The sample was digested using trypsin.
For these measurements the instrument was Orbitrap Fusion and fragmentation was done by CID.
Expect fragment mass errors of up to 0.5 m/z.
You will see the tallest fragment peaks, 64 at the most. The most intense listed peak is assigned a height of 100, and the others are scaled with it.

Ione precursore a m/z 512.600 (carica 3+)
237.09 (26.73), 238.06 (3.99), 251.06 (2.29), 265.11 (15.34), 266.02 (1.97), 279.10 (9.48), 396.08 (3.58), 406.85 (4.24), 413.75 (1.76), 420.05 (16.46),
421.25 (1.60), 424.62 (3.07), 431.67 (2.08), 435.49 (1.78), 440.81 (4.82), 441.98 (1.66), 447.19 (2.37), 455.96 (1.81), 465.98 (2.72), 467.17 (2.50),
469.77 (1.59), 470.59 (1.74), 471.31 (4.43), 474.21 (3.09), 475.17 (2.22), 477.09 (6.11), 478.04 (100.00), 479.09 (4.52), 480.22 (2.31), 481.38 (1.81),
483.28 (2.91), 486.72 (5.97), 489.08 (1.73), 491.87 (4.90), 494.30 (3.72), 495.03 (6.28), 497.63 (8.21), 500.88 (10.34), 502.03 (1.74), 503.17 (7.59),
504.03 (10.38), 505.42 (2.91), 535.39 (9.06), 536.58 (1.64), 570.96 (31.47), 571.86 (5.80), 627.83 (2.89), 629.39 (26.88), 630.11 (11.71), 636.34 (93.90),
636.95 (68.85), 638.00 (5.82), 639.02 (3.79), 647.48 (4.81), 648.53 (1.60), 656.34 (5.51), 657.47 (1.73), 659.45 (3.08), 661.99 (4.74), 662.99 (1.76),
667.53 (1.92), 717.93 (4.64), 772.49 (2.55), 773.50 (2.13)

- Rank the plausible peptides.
  TYMAQERPVDAVR
Posterior probability: 0.99

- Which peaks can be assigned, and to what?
  237.09 is a2, 265.11 is b2, 396.08 is b3, 406.85 is y7++, 440.81 is b7++, 471.31 is y8++, 535.39 is y9++, 570.96 is y10++, 636.34 is y11++, 656.34 is y6, 657.47 is y6 M+1, 717.93 is y12++

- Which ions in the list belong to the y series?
  y6, y7, y8, y9, y10, y11 and y12.

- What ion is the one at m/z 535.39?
  m/z 535.39 is identified as y9++, representing the last 9 residues (QERPVDAVR), charge 2+.

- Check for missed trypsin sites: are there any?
  Zero missed sites.